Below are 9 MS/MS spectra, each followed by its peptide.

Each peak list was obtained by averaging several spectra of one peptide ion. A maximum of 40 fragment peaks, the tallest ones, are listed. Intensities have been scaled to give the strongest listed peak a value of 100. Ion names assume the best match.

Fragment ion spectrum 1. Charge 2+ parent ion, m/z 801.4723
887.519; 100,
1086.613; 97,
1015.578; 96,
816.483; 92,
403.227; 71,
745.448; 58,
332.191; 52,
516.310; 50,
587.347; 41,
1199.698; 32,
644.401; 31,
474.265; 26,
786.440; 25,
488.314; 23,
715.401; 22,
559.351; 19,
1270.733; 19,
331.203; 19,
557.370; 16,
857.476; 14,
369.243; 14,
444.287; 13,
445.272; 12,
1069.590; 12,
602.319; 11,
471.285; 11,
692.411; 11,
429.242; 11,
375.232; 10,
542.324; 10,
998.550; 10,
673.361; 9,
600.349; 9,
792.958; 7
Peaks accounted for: [(331.203, "y_3"), (444.287, "y_4"), (557.370, "y_5"), (644.401, "y_6"), (745.448, "y_7"), (816.483, "y_8"), (887.519, "y_9"), (1015.578, "y_10"), (1086.613, "y_11"), (1199.698, "y_12"), (600.349, "y_12^2"), (1270.733, "y_13"), (692.411, "y_14^2"), (332.191, "b_3"), (403.227, "b_4"), (516.310, "b_5"), (587.347, "b_6"), (715.401, "b_7"), (786.440, "b_8"), (857.476, "b_9"), (998.550, "y_10-NH3"), (1069.590, "y_11-NH3"), (375.232, "a_4"), (488.314, "a_5"), (559.351, "a_6"), (369.243, "int. LALA"), (445.272, "int. FLAL")]
Best hit: AFLALAQAATSLLGVR
Conf.: 99%
Order not fixed by the main ion series: A1-F2, G14-R16

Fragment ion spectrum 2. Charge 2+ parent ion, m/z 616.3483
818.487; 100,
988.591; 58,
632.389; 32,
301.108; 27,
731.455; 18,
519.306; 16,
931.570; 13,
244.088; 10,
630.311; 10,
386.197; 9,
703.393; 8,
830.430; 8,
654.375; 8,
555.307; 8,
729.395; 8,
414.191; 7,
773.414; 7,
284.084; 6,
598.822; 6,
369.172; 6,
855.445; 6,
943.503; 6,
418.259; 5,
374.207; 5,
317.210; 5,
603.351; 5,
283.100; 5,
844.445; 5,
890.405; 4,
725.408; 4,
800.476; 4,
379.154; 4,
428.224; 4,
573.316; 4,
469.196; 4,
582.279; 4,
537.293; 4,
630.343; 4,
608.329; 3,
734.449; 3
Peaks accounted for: [(317.210, "y_3"), (418.259, "y_4"), (519.306, "y_5"), (632.389, "y_6"), (731.455, "y_7"), (818.487, "y_8"), (931.570, "y_9"), (988.591, "y_10"), (244.088, "b_2"), (301.108, "b_3"), (414.191, "b_4"), (800.476, "y_8-H2O"), (283.100, "b_3-H2O"), (284.084, "b_3-NH3"), (582.279, "b_6-H2O"), (386.197, "a_4")]
Best hit: DQGISVLTTAVK
Conf.: 99%
Order not fixed by the main ion series: D1-Q2, A10-K12

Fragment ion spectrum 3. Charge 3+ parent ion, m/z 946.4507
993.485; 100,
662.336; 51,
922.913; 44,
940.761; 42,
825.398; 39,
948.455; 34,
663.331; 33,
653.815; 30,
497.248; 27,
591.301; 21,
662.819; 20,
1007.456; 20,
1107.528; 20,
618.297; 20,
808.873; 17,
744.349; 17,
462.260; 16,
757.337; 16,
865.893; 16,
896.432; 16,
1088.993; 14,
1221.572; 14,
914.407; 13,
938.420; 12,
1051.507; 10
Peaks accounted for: [(462.260, "y_4"), (591.301, "y_5"), (662.336, "y_6"), (825.398, "y_7"), (896.432, "y_8"), (993.485, "y_9"), (497.248, "y_9^2"), (1107.528, "y_10"), (1221.572, "y_11"), (757.337, "y_13^2"), (938.420, "b_9"), (1051.507, "b_10"), (662.819, "b_13^2"), (744.349, "b_14^2"), (808.873, "b_15^2"), (865.893, "b_16^2"), (922.913, "b_17^2"), (618.297, "b_12-H2O^2"), (653.815, "b_13-H2O^2"), (914.407, "b_17-NH3^2"), (940.761, "p-NH3^3"), (663.331, "y_6+i")]
Best hit: AVDPPHSAYLTTAYENNPAYAETSVR
Conf.: 90%
Order not fixed by the main ion series: A1-Y9, T11-A13, T23-R26

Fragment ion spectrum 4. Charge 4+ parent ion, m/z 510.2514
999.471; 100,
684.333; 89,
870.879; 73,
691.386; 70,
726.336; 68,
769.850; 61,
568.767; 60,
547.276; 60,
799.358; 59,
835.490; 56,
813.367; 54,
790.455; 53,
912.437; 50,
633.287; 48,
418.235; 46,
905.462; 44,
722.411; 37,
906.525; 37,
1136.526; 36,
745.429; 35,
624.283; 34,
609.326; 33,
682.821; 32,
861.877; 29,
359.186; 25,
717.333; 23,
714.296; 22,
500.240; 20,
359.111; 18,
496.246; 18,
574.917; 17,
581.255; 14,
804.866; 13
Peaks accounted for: [(418.235, "y_4"), (547.276, "y_5"), (684.333, "y_6"), (799.358, "y_7"), (912.437, "y_8"), (999.471, "y_9"), (500.240, "y_9^2"), (1136.526, "y_10"), (568.767, "y_10^2"), (633.287, "y_11^2"), (682.821, "y_12^2"), (726.336, "y_13^2"), (769.850, "y_14^2"), (813.367, "y_15^2"), (870.879, "y_16^2"), (624.283, "y_11-H2O^2"), (717.333, "y_13-H2O^2"), (861.877, "y_16-H2O^2")]
Best hit: ALIDSSSVEHSLDHESGVR
Conf.: 99%
Order not fixed by the main ion series: A1-I3, S16-R19

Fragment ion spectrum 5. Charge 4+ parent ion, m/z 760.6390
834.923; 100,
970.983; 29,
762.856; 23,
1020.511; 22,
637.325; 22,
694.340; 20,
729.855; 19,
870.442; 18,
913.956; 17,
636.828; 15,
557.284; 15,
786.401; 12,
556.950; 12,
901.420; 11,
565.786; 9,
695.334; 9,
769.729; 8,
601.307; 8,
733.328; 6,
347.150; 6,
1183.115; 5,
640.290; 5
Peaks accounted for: [(565.786, "y_11^2"), (601.307, "y_12^2"), (636.828, "y_13^2"), (694.340, "y_14^2"), (729.855, "y_15^2"), (786.401, "y_16^2"), (834.923, "y_17^2"), (556.950, "y_17^3"), (870.442, "y_18^2"), (913.956, "y_19^2"), (970.983, "y_20^2"), (1020.511, "y_21^2"), (769.729, "y_24^3"), (347.150, "b_4"), (733.328, "b_8"), (901.420, "b_10"), (557.284, "y_11-NH3^2"), (637.325, "y_13^2+i")]
Best hit: ASSTVTEGPAVVNSAPIADAATGSSPATTRPR
Conf.: 90%
Order not fixed by the main ion series: A1-T4, V5-G8, P9-A10, T22-R32

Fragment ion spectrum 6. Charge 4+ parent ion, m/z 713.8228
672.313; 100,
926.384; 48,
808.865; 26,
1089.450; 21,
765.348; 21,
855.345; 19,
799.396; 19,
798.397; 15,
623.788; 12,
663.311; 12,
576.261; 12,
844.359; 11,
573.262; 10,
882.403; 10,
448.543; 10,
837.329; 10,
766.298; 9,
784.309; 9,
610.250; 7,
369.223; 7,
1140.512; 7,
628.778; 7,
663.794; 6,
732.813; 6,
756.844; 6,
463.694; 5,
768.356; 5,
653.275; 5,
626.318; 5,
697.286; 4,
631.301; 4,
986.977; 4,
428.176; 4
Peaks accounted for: [(576.261, "y_6"), (844.359, "y_8"), (573.262, "y_11^2"), (623.788, "y_12^2"), (672.313, "y_13^2"), (448.543, "y_13^3"), (765.348, "y_14^2"), (808.865, "y_15^2"), (882.403, "y_16^2"), (610.250, "b_6"), (697.286, "b_7"), (784.309, "b_8"), (855.345, "b_9"), (428.176, "b_9^2"), (926.384, "b_10"), (463.694, "b_10^2"), (1089.450, "b_11"), (663.311, "y_13-H2O^2"), (663.794, "y_13-NH3^2"), (756.844, "y_14-NH3^2"), (766.298, "b_8-H2O"), (837.329, "b_9-H2O"), (653.275, "b_13-H2O^2"), (631.301, "int. PTSTLM")]
Best hit: AGQHSESSAAYFSWPTSTLMHGSAEGR
Conf.: 99%
Order not fixed by the main ion series: A1-E6, S17-L19, M20-H21, G22-R27

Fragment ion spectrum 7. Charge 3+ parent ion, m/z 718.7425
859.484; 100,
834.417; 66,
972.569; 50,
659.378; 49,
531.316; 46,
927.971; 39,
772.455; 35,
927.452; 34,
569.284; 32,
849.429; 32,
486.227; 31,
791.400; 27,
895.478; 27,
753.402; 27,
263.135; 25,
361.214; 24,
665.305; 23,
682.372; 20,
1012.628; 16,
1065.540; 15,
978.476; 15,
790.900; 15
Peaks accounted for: [(361.214, "y_3"), (531.316, "y_5"), (659.378, "y_6"), (772.455, "y_7"), (859.484, "y_8"), (972.569, "y_9"), (569.284, "b_6"), (682.372, "b_7"), (753.402, "b_8"), (895.478, "b_10"), (1065.540, "b_12-H2O")]
Best hit: ASDPVVLAAASTVISLQGIVSR
Conf.: 90%
Order not fixed by the main ion series: A1-V6, S11-V13, G18-I19, V20-R22

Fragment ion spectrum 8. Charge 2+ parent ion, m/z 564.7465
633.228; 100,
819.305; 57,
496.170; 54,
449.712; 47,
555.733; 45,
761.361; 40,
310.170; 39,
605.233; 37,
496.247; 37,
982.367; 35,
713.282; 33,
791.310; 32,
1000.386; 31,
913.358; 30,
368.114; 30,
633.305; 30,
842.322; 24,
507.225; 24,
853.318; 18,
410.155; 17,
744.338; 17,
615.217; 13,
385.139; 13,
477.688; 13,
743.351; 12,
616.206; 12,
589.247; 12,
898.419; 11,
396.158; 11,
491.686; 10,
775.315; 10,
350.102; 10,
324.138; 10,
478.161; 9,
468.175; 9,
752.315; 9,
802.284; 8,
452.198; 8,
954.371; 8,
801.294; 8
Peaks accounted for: [(310.170, "y_2"), (496.247, "y_3"), (633.305, "y_4"), (761.361, "y_5"), (898.419, "y_6"), (449.712, "y_6^2"), (507.225, "y_7^2"), (368.114, "b_3"), (496.170, "b_4"), (633.228, "b_5"), (819.305, "b_6"), (410.155, "b_6^2"), (982.367, "b_7"), (491.686, "b_7^2"), (744.338, "y_5-NH3"), (350.102, "b_3-H2O"), (478.161, "b_4-H2O"), (615.217, "b_5-H2O"), (616.206, "b_5-NH3"), (801.294, "b_6-H2O"), (802.284, "b_6-NH3"), (468.175, "a_4"), (605.233, "a_5"), (791.310, "a_6"), (954.371, "a_7"), (555.733, "p-H2O^2"), (324.138, "int. HW"), (452.198, "int. QHW"), (589.247, "int. HQHW")]
Best hit: DDHQHWYK
Conf.: 99%
Order not fixed by the main ion series: none

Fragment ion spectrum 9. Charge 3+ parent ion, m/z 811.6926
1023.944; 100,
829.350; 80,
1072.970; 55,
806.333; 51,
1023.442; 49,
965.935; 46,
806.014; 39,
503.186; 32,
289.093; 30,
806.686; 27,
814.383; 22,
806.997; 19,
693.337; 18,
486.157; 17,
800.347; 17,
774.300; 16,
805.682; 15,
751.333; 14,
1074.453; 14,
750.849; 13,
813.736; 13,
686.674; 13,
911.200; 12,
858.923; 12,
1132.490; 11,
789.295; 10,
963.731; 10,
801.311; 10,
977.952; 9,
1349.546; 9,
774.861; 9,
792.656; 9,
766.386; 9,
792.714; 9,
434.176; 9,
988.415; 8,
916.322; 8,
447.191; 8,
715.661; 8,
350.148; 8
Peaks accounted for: [(829.350, "y_6"), (693.337, "y_11^2"), (750.849, "y_12^2"), (965.935, "y_16^2"), (1023.442, "y_17^2"), (1072.970, "y_18^2"), (715.661, "y_18^3"), (289.093, "b_2"), (503.186, "b_4"), (486.157, "b_4-NH3"), (916.322, "b_8-NH3"), (805.682, "p-H2O^3"), (806.014, "p-NH3^3"), (1023.944, "y_17^2+i")]
Best hit: C[+57.0215]QVDGC[+57.0215]NVDLTDVKPAYYC[+57.0215]R
Conf.: 90%
Order not fixed by the main ion series: C1-Q2, G5-V8, L10-K14, P15-R20

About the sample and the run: The sample was taken from Zea mays. Tandem mass spectra were obtained by CID.